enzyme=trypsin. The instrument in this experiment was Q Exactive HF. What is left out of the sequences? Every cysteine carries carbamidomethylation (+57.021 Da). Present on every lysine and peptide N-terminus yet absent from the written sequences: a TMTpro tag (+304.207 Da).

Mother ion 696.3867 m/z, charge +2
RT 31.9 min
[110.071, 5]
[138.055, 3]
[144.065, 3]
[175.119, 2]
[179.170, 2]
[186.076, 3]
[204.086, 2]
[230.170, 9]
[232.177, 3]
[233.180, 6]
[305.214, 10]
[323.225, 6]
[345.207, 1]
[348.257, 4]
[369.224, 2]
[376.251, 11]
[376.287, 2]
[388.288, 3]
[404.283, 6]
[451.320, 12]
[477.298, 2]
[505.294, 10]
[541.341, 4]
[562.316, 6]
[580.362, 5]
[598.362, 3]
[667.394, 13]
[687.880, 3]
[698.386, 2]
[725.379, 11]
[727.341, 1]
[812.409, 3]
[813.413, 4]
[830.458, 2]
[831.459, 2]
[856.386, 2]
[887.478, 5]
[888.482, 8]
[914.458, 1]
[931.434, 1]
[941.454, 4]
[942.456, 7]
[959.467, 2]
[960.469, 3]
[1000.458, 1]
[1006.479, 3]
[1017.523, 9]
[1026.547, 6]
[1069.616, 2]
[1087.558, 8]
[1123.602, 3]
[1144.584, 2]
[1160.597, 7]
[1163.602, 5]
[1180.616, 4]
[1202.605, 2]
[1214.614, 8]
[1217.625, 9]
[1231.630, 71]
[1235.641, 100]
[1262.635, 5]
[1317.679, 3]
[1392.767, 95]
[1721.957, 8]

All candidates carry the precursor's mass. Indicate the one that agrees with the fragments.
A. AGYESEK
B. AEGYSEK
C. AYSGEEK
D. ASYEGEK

The peptide is AEGYSEK (B). b and y ion matches: 7 for A, 11 for B, 5 for C and 5 for D.

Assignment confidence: very high, 99%
Identified fragments: intact tag = 305.214, a1 = 348.257, b1 = 376.251, y1 = 451.320, a2 = 477.298, b2 = 505.294, b3 = 562.316, y2 = 580.362, y3 = 667.394, precursor-17^2+ = 687.880, b4 = 725.379, b5 = 812.409, y4 = 830.458, y5 = 887.478, b6 = 941.454